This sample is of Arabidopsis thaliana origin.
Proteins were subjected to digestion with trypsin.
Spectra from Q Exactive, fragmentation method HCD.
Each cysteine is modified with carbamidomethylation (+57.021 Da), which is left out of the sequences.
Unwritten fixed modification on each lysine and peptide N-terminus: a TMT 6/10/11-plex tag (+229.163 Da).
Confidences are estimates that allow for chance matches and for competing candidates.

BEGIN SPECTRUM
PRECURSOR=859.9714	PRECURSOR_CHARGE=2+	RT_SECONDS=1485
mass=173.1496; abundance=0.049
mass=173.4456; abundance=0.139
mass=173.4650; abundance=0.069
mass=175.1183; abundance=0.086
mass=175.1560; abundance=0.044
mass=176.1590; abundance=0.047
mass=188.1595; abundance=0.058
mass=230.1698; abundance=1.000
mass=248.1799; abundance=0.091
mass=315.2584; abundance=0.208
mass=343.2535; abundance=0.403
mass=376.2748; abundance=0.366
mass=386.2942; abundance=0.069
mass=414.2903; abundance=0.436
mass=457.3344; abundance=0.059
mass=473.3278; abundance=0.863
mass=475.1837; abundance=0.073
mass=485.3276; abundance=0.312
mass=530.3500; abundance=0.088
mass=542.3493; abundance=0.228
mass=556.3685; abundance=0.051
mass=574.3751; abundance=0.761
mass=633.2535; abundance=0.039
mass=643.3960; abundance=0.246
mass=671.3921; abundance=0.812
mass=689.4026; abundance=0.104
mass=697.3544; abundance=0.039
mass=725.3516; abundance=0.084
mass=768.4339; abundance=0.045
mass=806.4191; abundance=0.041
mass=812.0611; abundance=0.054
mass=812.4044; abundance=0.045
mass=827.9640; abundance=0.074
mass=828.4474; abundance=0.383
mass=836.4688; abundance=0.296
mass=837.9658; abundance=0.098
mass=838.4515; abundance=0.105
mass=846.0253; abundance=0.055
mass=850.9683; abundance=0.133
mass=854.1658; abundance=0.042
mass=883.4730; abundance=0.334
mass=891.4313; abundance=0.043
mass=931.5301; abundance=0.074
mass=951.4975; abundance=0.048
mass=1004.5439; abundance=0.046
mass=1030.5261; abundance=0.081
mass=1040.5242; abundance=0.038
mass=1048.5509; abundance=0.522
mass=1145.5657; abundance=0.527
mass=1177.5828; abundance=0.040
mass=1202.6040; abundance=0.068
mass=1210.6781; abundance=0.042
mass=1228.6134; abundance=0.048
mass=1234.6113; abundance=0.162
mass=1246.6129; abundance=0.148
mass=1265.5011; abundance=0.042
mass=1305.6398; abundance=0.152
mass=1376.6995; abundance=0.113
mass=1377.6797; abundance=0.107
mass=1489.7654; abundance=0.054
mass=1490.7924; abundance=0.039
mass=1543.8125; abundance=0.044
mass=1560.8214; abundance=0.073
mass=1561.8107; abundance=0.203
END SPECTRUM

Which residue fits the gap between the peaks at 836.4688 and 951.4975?
For a gap of 115.0287, the match is aspartate (D), with residue mass 115.0269.

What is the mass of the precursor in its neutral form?
With 1.00728 as the proton mass, (m/z − 1.00728) × 2 = 1717.928 Da.

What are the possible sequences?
{"LAAGEPDFDTPK": 0.99}

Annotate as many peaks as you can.
whole tag 230.1698
a1 315.2584
b1 343.2535
y1 376.2748
a2 386.2942
b2 414.2903
a3 457.3344
y2 473.3278
PDFD internal 475.1837
b3 485.3276
b4 542.3493
y3-H2O 556.3685
y3 574.3751
a5 643.3960
b5 671.3921
y4 689.4026
y5 836.4688
prec-H2O^2 850.9683
b7 883.4730
y6 951.4975
y7 1048.5509
b9 1145.5657
y8 1177.5828
b10-H2O 1228.6134
y9 1234.6113
b10 1246.6129
y10 1305.6398

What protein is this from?
Bifunctional aspartate aminotransferase and glutamate/aspartate-prephenate aminotransferase (PAT, Q9SIE1), residues 104 to 115 (other genes whose proteins hold it: 1).

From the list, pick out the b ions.
b1, b2, b3, b4, b5, b7, b9 and b10.